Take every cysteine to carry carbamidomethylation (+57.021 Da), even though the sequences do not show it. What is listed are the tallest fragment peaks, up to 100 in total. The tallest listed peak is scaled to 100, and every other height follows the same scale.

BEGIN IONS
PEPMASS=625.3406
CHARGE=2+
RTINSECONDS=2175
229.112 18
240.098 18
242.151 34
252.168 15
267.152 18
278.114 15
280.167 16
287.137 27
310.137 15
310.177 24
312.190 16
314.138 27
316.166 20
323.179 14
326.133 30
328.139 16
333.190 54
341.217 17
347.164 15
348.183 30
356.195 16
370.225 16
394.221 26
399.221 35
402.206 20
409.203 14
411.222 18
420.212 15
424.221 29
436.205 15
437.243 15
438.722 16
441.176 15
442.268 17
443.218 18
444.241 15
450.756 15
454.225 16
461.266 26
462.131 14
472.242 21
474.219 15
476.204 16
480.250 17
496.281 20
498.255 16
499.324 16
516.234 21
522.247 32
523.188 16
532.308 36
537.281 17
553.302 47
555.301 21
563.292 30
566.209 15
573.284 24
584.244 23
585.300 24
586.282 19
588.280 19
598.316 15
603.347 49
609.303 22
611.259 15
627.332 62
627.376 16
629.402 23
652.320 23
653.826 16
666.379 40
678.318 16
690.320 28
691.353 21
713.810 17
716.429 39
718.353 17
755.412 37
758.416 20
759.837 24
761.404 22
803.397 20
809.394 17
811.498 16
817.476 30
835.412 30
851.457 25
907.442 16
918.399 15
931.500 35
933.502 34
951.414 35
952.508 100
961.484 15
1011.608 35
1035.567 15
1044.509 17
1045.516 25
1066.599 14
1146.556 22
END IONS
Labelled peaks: {"496.28": "y4", "553.30": "y5", "666.38": "y6", "851.46": "y8", "952.51": "y9", "399.22": "b4", "280.17": "b3-H2O"}
Suggested sequence: SPITGQIGTFTK
Assignment confidence: fairly confident, 90%
Could also be: nothing close
Precursor mass error: -3.8 ppm
Intensity explained: 12%
Cleavages seen: 5 of 11
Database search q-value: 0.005
Measured neutral mass: 1248.667 Da
Order not shown by the fragments: S1-I3, G5-Q6, T9-K12

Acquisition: organism=Arabidopsis thaliana. The sample: extract: IgG bead affinity purification, in-gel tryptic digest. Proteolysis: trypsin. Instrument: maXis.